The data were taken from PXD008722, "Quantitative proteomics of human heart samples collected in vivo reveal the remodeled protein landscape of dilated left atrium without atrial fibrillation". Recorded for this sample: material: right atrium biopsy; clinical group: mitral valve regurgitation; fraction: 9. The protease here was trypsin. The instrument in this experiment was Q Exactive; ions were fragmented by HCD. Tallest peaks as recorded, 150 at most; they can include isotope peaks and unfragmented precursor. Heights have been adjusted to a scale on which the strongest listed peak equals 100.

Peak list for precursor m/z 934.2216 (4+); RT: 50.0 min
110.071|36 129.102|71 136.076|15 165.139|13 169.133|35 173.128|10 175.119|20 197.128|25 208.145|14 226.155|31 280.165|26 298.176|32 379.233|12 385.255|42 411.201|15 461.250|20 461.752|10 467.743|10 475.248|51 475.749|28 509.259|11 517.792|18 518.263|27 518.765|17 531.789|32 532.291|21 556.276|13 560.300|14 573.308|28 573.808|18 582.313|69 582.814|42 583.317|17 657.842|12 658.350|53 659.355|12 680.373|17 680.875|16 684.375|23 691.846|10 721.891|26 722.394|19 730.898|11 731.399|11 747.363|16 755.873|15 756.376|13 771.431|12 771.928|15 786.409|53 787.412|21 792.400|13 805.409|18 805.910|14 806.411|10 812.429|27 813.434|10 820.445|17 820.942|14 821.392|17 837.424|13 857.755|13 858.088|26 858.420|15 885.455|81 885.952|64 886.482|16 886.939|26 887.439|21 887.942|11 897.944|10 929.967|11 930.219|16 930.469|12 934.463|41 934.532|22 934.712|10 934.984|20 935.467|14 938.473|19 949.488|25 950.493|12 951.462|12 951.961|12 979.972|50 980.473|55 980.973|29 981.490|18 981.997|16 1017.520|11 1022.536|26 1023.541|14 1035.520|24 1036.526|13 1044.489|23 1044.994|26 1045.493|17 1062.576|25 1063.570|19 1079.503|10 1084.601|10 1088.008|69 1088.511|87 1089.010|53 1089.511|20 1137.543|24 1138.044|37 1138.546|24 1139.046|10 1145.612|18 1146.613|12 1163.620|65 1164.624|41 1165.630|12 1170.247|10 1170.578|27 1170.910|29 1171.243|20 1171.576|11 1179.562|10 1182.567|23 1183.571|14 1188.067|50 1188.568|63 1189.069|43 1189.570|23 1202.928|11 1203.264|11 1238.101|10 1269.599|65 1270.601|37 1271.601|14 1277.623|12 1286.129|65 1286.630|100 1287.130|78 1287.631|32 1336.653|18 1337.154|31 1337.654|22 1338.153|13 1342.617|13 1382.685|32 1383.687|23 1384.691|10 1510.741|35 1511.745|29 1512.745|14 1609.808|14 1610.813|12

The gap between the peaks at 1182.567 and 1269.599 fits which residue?
Delta = 87.032; match: serine (S) (residue mass 87.032).

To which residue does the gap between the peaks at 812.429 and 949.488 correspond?
The residue matching the gap of 137.059 is histidine (H), residue mass 137.059.

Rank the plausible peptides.
1. KPPVFDQHLTPVTVSEGEYVQLSC[+57.0215]HVQGSEPIR [high, 99%]

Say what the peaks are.
imm H: 110.07
imm Y: 136.08
int. PV-CO: 169.13
y1+: 175.12
int. PV: 197.13
b2-H2O+: 208.15
b2+: 226.16
int. TPV-H2O: 280.17
int. TPV: 298.18
y3+: 385.26
b8++: 475.25
b8++ 13C: 475.75
b9++: 531.79
b9++ 13C: 532.29
int. PPVFD: 556.28
b10-H2O++: 573.31
b10-H2O++ 13C: 573.81
b10++: 582.31
b10++ 13C: 582.81
b10++ 13C2: 583.32
y6+: 658.35
y6+ 13C: 659.36
b12++: 680.37
b12++ 13C: 680.88
b6+: 684.38
y12++: 691.85
b13-H2O++: 721.89
b13-H2O++ 13C: 722.39
b13++: 730.90
b13++ 13C: 731.40
y13-NH3++: 747.36
y13++: 755.87
y13++ 13C: 756.38
b14-H2O++: 771.43
b14-H2O++ 13C: 771.93
y7+: 786.41
y7+ 13C: 787.41
y14++: 805.41
y14++ 13C: 805.91
y14++ 13C2: 806.41
b7+: 812.43
b7+ 13C: 813.43
y23+++: 857.76
y23+++ 13C: 858.09
y23+++ 13C2: 858.42
y15++: 886.94
y15++ 13C: 887.44
y15++ 13C2: 887.94
precursor-NH3++++: 929.97
precursor-NH3++++ 13C: 930.22
precursor-NH3++++ 13C2: 930.47
b8+: 949.49
b8+ 13C: 950.49
y16++: 951.46
y16++ 13C: 951.96
y17++: 979.97
y17++ 13C: 980.47
y17++ 13C2: 980.97
y9+: 1022.54
y9+ 13C: 1023.54
y18++: 1044.49
y18++ 13C: 1044.99
y18++ 13C2: 1045.49
b9+: 1062.58
b9+ 13C: 1063.57
y19-NH3++: 1079.50
y19++: 1088.01
y19++ 13C: 1088.51
y19++ 13C2: 1089.01
y19++ 13C3: 1089.51
y20++: 1137.54
y20++ 13C: 1138.04
y20++ 13C2: 1138.55
y20++ 13C3: 1139.05
b10-H2O+: 1145.61
b10-H2O+ 13C: 1146.61
b10+: 1163.62
b10+ 13C: 1164.62
b10+ 13C2: 1165.63
y31+++: 1170.25
y31+++ 13C: 1170.58
y31+++ 13C2: 1170.91
y31+++ 13C3: 1171.24
y21-NH3++: 1179.56
y10+: 1182.57
y10+ 13C: 1183.57
y21++: 1188.07
y21++ 13C: 1188.57
y21++ 13C2: 1189.07
y21++ 13C3: 1189.57
y11+: 1269.60
y11+ 13C: 1270.60
y11+ 13C2: 1271.60
y23-NH3++: 1277.62
y23++: 1286.13
y23++ 13C: 1286.63
y23++ 13C2: 1287.13
y23++ 13C3: 1287.63
y24++: 1336.65
y24++ 13C: 1337.15
y24++ 13C2: 1337.65
y24++ 13C3: 1338.15
y12+: 1382.69
y12+ 13C: 1383.69
y12+ 13C2: 1384.69
y13+: 1510.74
y13+ 13C: 1511.75
y13+ 13C2: 1512.75
y14+: 1609.81
y14+ 13C: 1610.81

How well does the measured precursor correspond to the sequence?
Calculated m/z: 934.2215; error: +0.1 ppm.